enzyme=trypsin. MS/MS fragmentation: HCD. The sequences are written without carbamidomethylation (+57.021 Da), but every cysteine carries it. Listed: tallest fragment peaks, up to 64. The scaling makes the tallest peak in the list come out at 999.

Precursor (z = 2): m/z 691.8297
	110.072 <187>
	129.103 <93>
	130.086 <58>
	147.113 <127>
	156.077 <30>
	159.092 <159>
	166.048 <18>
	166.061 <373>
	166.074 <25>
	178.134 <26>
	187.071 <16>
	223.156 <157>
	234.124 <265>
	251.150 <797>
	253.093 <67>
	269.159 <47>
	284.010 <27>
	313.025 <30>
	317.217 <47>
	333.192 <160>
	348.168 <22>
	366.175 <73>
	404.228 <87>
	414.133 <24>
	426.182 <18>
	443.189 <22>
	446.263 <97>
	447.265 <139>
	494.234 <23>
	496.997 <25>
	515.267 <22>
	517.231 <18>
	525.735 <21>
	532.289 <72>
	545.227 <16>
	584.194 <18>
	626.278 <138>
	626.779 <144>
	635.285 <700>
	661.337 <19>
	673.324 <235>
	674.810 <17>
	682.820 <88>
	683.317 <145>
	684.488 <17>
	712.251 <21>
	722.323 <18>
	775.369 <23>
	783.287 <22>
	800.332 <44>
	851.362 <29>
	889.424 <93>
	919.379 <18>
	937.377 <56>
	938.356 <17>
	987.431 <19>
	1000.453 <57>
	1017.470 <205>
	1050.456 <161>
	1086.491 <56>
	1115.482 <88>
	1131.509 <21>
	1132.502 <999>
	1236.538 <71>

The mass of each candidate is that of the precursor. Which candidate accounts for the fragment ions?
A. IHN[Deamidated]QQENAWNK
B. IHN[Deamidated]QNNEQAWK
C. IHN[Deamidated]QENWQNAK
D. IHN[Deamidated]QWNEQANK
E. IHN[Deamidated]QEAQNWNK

B; IHN[Deamidated]QNNEQAWK. For the b and y ions, the match counts are 9 for A, 19 for B, 9 for C, 9 for D and 9 for E.

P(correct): 0.99
Interpreted peaks: 110.07 imm H, 129.10 y1-H2O, 130.09 y1-NH3, 147.11 y1, 159.09 imm W, 223.16 a2, 251.15 b2, 253.09 HN[Deamidated] internal, 333.19 y2, 348.17 b3-H2O, 366.18 b3, 404.23 y3, 426.18 b7^2+, 443.19 NEQA internal, 494.23 b4, 515.27 y4-NH3, 525.74 b9^2+, 532.29 y4, 626.28 y10-H2O^2+, 626.78 y10-NH3^2+, 635.29 y10^2+, 661.34 y5, 682.82 precursor-H2O^2+, 683.32 precursor-NH3^2+, 722.32 b6, 775.37 y6, 851.36 b7, 889.42 y7, 1000.45 y8-NH3, 1017.47 y8, 1050.46 b9, 1115.48 y9-NH3, 1132.50 y9, 1236.54 b10